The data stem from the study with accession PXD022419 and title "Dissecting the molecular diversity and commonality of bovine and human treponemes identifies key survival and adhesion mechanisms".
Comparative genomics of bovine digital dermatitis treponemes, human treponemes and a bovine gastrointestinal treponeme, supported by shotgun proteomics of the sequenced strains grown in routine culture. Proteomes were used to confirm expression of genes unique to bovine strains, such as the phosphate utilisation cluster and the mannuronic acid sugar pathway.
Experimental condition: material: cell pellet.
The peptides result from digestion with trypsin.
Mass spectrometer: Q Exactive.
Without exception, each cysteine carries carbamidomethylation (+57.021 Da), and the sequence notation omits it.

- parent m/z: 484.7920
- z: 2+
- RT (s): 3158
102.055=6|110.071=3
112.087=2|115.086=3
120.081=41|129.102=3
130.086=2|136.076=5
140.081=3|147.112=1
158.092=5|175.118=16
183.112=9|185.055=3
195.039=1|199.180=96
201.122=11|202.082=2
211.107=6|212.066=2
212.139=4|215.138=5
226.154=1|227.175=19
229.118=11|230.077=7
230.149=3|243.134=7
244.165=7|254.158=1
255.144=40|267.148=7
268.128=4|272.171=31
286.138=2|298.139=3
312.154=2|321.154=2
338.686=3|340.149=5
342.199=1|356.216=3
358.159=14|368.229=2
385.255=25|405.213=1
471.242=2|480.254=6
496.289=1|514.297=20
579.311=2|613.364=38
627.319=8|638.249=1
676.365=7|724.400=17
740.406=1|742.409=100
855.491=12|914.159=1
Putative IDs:
1. LIEVEIPR | high, 99%
Molecular formula: C44H77N11O13
Mass error: -0.8 ppm
Backbone bonds with an ion: 7 of 7
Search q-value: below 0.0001
Source protein: Transcription elongation factor GreA (greA, A0AA87NKW6)
Location: 754-761
Observed mass: 967.569 Da
Residues whose order the peaks leave open: none
Ions assigned:
| m/z | ion |
|---|---|
| 742.409 | y6 |
| 199.180 | a2 |
| 255.144 | y2-NH3 |
| 613.364 | y5 |
| 272.171 | y2 |
| 385.255 | y3 |
| 514.297 | y4 |
| 227.175 | b2 |
| 724.400 | y6-H2O |
| 175.118 | y1 |
| 358.159 | int(EVE) |
| 855.491 | y7 |
| 201.122 | int(EV-CO) |
| 229.118 | int(EV) |
| 243.134 | int(IE) |
| 102.055 | imm(E) |
| 211.107 | int(EV-H2O) |
| 215.138 | int(IE-CO) |
| 340.149 | int(EVE-H2O) |
| 158.092 | y1-NH3 |
| 356.216 | b3 |
| 112.087 | imm(R-NH3) |
| 471.242 | int(IEVE) |
| 368.229 | y3-NH3 |
| 496.289 | y4-H2O |
| 342.199 | int(IEV) |